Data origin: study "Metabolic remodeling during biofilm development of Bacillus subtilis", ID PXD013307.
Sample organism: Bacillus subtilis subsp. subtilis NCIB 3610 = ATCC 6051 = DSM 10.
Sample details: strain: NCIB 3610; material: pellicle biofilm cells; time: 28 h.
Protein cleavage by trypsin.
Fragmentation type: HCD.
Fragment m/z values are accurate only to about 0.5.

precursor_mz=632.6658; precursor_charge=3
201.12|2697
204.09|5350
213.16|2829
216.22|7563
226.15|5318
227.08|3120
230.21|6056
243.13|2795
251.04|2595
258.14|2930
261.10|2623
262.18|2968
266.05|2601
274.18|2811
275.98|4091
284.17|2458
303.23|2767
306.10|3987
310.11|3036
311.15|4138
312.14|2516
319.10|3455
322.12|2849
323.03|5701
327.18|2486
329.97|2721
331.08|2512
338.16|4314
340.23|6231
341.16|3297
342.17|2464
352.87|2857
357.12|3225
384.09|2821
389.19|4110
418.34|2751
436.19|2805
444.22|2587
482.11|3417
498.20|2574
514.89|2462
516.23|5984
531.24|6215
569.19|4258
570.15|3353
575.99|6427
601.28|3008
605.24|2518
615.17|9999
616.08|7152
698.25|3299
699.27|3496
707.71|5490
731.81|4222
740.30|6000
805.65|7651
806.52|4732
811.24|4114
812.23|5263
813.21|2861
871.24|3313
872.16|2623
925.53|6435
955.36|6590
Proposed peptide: ASKPVIQDWMSHQQIK
Confidence: 0.90
Other possibilities: none
Formula: C84H134N24O24S; Calculated mass: 1894.9724 Da; Explained intensity: 15%; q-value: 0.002; Organism: Bacillus subtilis; Measured neutral mass: 1894.976 Da
Marked peaks: 516.23 [y4], 327.18 [y5++], 740.30 [y6], 871.24 [y7], 436.19 [y7++], 707.71 [y11++], 805.65 [y13++], 384.09 [b4], 243.13 [y2-NH3]